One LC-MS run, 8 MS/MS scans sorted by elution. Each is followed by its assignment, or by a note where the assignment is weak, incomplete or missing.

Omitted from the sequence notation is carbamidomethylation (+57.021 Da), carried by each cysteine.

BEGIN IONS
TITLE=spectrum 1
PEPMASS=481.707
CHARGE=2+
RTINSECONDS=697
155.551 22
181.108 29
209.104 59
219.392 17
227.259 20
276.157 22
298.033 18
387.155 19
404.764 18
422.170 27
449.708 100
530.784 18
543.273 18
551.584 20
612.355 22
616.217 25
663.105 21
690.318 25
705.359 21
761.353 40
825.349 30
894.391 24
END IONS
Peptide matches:
  HAEM(ox)MAEK | 60%
  HAEMM(ox)AEK | 35%
Marked peaks for the leading candidate: 276.157 [y2] | 825.349 [y7] | 209.104 [b2] | 616.217 [b5] | 761.353 [y7-CH4SO] | 181.108 [a2] | 449.708 [precursor-CH4SO++]

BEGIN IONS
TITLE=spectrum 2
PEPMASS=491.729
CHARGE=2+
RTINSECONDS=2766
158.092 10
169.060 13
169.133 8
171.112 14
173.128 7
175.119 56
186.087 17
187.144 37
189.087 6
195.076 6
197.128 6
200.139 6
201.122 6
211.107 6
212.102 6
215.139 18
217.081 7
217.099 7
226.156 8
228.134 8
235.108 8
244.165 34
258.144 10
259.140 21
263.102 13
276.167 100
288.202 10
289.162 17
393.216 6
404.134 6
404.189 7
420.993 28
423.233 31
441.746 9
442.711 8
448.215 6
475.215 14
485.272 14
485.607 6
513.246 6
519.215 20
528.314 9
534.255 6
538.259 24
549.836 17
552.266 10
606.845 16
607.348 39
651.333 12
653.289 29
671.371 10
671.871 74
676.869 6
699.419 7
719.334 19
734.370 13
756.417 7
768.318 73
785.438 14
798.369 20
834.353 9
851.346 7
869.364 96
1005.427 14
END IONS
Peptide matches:
  ITDDDTFR | 99%
Marked peaks: 175.119 [y1] | 423.233 [y3] | 538.259 [y4] | 653.289 [y5] | 768.318 [y6] | 869.364 [y7] | 215.139 [b2] | 158.092 [y1-NH3] | 851.346 [y7-H2O] | 197.128 [b2-H2O] | 187.144 [a2]

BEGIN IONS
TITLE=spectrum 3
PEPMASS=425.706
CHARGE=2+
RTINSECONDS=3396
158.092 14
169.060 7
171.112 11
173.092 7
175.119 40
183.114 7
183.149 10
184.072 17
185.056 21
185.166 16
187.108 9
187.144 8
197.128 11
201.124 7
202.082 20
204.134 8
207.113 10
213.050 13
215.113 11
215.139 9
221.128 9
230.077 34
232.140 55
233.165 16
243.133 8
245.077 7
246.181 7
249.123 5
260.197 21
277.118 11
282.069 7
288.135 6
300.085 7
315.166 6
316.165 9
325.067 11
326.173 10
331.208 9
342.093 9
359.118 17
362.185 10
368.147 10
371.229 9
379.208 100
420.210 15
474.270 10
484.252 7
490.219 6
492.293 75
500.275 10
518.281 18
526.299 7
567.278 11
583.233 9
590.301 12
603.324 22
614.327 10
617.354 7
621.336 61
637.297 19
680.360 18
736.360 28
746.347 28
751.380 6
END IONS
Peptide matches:
  NDELFGR | 99%
Marked peaks: 175.119 [y1] | 232.140 [y2] | 379.208 [y3] | 492.293 [y4] | 621.336 [y5] | 736.360 [y6] | 230.077 [b2] | 359.118 [b3] | 158.092 [y1-NH3] | 215.113 [y2-NH3] | 362.185 [y3-NH3] | 603.324 [y5-H2O] | 213.050 [b2-NH3] | 342.093 [b3-NH3] | 202.082 [a2] | 215.139 [int. EL-CO] | 243.133 [int. EL] | 245.077 [int. DE]

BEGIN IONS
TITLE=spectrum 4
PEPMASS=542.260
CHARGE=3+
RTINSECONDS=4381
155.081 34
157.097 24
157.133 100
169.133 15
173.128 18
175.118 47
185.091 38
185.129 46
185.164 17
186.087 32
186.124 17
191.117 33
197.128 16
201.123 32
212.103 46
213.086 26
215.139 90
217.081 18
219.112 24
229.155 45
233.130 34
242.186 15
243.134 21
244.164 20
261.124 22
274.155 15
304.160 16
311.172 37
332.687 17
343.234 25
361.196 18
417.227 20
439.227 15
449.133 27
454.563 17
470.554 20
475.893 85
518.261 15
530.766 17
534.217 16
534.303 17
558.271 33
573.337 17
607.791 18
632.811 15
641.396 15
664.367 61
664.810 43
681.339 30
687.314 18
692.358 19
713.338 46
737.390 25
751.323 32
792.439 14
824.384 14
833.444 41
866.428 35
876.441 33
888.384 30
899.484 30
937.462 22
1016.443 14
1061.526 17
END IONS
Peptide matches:
  GAAPNVVQHGM(ox)GEWR | 90%
Marked peaks: 175.118 [y1] | 361.196 [y2] | 751.323 [y6] | 888.384 [y7] | 1016.443 [y8] | 607.791 [y10++] | 664.810 [y11++] | 713.338 [y12++] | 475.893 [y12+++] | 737.390 [b8] | 824.384 [y7-CH4SO] | 632.811 [y11-CH4SO++] | 681.339 [y12-CH4SO++]

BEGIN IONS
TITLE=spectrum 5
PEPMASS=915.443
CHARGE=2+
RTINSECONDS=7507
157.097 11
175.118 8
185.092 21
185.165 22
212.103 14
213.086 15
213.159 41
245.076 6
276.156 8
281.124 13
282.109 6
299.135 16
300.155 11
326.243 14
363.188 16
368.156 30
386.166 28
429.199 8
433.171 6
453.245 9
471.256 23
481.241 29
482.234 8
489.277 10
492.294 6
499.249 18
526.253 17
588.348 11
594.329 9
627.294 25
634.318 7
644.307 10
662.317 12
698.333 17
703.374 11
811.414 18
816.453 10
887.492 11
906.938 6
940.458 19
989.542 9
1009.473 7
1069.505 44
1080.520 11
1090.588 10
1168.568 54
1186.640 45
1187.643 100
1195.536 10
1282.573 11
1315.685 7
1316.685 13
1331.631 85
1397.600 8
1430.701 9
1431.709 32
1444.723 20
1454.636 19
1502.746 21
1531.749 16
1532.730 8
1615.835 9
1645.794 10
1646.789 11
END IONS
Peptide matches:
  SPNSLYVEELATYSEK | 99%
Marked peaks: 276.156 [y2] | 363.188 [y3] | 526.253 [y4] | 627.294 [y5] | 698.333 [y6] | 811.414 [y7] | 940.458 [y8] | 1069.505 [y9] | 1168.568 [y10] | 1331.631 [y11] | 1444.723 [y12] | 1531.749 [y13] | 1645.794 [y14] | 185.092 [b2] | 299.135 [b3] | 386.166 [b4] | 499.249 [b5] | 662.317 [b6] | 281.124 [b3-H2O] | 282.109 [b3-NH3] | 368.156 [b4-H2O] | 481.241 [b5-H2O] | 644.307 [b6-H2O] | 157.097 [a2] | 471.256 [a5] | 634.318 [a6] | 906.938 [precursor-NH3++] | 212.103 [int. PN] | 1646.789 [y14 M+1]
Another precursor seems to contribute: LVLADEPTTALDVSVQR [z=2] - 175.118 [y1] | 213.159 [b2] | 326.243 [b3] | 489.277 [y4] | 588.348 [y5] | 703.374 [y6] | 816.453 [y7] | 887.492 [y8] | 1186.640 [y11] | 1315.685 [y12] | 1430.701 [y13]

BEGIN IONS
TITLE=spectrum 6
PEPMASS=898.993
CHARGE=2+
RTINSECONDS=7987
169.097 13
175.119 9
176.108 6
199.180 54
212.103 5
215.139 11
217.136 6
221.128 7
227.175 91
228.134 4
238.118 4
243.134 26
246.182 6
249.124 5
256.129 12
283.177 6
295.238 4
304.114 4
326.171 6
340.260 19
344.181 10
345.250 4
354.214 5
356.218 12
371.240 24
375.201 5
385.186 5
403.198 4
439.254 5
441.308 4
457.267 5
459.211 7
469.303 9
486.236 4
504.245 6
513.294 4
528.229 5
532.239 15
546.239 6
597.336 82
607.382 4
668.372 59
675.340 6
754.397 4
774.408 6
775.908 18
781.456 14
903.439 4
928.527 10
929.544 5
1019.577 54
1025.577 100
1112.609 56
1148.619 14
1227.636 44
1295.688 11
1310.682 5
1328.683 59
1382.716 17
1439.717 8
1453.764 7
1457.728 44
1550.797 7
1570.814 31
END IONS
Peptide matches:
  ILLETDSPFLAPEPVR | 99%
Marked peaks: 175.119 [y1] | 371.240 [y3] | 597.336 [y5] | 668.372 [y6] | 781.456 [y7] | 928.527 [y8] | 1025.577 [y9] | 513.294 [y9++] | 1112.609 [y10] | 1227.636 [y11] | 1328.683 [y12] | 1457.728 [y13] | 1570.814 [y14] | 227.175 [b2] | 340.260 [b3] | 469.303 [b4] | 354.214 [y3-NH3] | 1310.682 [y12-H2O] | 1439.717 [y13-H2O] | 754.397 [b7-H2O] | 199.180 [a2] | 441.308 [a4] | 169.097 [int. AP] | 215.139 [int. LE-CO] | 243.134 [int. LE] | 304.114 [int. TDS] | 326.171 [int. EPV] | 344.181 [int. LET] | 356.218 [int. LLE] | 457.267 [int. LLET] | 459.211 [int. LETD]
Another precursor seems to contribute: FTPASFEPSIDYVVVK [z=2] - 246.182 [y2] | 249.124 [b2] | 345.250 [y3] | 504.245 [b5] | 607.382 [y5] | 1019.577 [y9] | 1148.619 [y10] | 1295.688 [y11] | 1382.716 [y12] | 1453.764 [y13]

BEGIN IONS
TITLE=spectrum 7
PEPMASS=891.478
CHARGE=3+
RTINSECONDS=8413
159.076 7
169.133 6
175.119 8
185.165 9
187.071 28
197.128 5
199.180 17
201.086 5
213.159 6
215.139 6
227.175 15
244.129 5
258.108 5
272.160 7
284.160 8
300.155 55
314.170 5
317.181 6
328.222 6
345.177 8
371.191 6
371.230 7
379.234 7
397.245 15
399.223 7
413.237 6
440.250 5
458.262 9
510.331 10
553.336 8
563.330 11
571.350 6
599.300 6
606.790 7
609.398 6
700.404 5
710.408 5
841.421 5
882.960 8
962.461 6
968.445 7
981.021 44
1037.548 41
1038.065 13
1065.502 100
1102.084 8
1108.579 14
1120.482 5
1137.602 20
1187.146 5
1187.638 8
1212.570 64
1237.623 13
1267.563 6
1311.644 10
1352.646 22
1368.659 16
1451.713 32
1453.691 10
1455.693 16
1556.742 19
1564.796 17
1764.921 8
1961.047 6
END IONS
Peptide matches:
  GELVAELPVSLIVDEAPVYDRPYK | 99%
Marked peaks: 563.330 [y4] | 841.421 [y6] | 1037.548 [y8] | 1108.579 [y9] | 1237.623 [y10] | 1352.646 [y11] | 1451.713 [y12] | 1564.796 [y13] | 1764.921 [y15] | 882.960 [y15++] | 1961.047 [y17] | 981.021 [y17++] | 1102.084 [y19++] | 1137.602 [y20++] | 1187.146 [y21++] | 187.071 [b2] | 300.155 [b3] | 399.223 [b4] | 599.300 [b6] | 159.076 [a2] | 272.160 [a3] | 371.230 [a4] | 169.133 [int. PV-CO] | 185.165 [int. LV-CO] | 197.128 [int. PV] | 201.086 [int. AE] | 213.159 [int. LV] | 284.160 [int. PVS] | 314.170 [int. AEL] | 397.245 [int. LPVS] | 413.237 [int. ELVA] | 510.331 [int. PVSLI] | 609.398 [int. PVSLIV] | 1187.638 [y21++ M+1]
Another precursor seems to contribute: ILTSGVFPSALEFMDR [z=2] - 175.119 [y1] | 227.175 [b2] | 328.222 [b3] | 968.445 [y8] | 1065.502 [y9] | 1212.570 [y10] | 1311.644 [y11] | 1368.659 [y12] | 1455.693 [y13] | 1556.742 [y14]

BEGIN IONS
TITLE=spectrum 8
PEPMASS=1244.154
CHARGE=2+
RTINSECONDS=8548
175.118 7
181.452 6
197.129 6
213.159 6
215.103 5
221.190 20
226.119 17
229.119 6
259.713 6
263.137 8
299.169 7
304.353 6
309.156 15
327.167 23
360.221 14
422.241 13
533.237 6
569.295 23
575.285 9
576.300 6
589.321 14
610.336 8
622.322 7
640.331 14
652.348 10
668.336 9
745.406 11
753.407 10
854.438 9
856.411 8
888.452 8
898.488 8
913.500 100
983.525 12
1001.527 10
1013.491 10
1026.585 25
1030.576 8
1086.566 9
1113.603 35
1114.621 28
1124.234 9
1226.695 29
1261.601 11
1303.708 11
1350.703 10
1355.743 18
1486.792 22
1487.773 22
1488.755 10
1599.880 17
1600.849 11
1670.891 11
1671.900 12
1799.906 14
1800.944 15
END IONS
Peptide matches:
  FTPQTIEALMEISLPAGVDVEVK | 99%
Marked peaks: 589.321 [y5] | 745.406 [y7] | 913.500 [y9] | 1026.585 [y10] | 1113.603 [y11] | 1226.695 [y12] | 1355.743 [y13] | 1486.792 [y14] | 1599.880 [y15] | 1670.891 [y16] | 575.285 [b5] | 888.452 [b8] | 1001.527 [b9] | 1261.601 [b11] | 1799.906 [b17] | 983.525 [b9-H2O] | 215.103 [int. VD] | 226.119 [int. PQ] | 229.119 [int. VE] | 309.156 [int. TPQ-H2O] | 327.167 [int. TPQ] | 569.295 [int. PQTIE] | 640.331 [int. PQTIEA] | 1671.900 [y16 M+1]

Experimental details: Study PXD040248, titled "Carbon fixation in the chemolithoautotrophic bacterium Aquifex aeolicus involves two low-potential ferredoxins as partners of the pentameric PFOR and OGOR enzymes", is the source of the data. Sampled organism(s): Aquifex aeolicus. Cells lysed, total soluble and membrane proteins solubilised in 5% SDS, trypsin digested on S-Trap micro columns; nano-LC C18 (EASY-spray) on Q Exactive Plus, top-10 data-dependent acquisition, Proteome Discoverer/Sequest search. Sample details: strain: VF5; material: cells; medium: SME mineral medium with thiosulfate under H2/CO2; time: late exponential phase; extract: total protein extract (5% SDS), S-Trap digestion. The protease here was trypsin. The data were collected using HCD fragmentation.